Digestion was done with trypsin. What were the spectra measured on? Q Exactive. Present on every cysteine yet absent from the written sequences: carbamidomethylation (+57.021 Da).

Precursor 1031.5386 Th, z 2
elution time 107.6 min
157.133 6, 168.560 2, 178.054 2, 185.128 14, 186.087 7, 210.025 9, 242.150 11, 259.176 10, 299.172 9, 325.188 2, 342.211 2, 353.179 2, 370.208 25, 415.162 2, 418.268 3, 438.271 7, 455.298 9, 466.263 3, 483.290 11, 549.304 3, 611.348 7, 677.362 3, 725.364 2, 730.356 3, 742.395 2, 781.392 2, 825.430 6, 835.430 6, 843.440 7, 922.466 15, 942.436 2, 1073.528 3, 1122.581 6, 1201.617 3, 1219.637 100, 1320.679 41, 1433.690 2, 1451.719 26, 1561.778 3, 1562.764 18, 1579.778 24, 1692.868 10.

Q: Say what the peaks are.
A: y4 at 418.268, y5 +M at 549.304, y6 +Q at 677.362, y8 +GT at 835.430, y9 +S at 922.466, y11 +SL at 1122.581, y12 +P at 1219.637, y13 +T at 1320.679, y14 +M at 1451.719, y15 +Q at 1579.778, y16 +I at 1692.868, b2 +AL at 185.128, b3 +G at 242.150, b4 +Q at 370.208, b5 +I at 483.290, b6 +Q at 611.348, b7 +M at 742.395, b8 +T at 843.440, y12-H2O at 1201.617, y15-H2O at 1561.778, y15-NH3 at 1562.764, y15-H2O²⁺ at 781.392, b4-NH3 at 353.179, b5-NH3 at 466.263, b7-NH3 at 725.364, b8-H2O at 825.430, a2 at 157.133, a4 at 342.211, a5 at 455.298, int(GQ) at 186.087, int(LGQ) at 299.172

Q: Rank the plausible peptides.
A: ALGQIQMTPSLSGTQMSALK 99%

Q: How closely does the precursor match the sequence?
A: Since the calculated m/z is 1031.5372, the error works out to +1.4 ppm.

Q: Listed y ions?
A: y4, y5, y6, y8, y9, y11, y12, y13, y14, y15 and y16.

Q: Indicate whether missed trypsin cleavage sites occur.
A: No site was missed.

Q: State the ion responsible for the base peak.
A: The signal at m/z 1219.637 is annotated y12: the last 12 residues (PSLSGTQMSALK), charge 1+.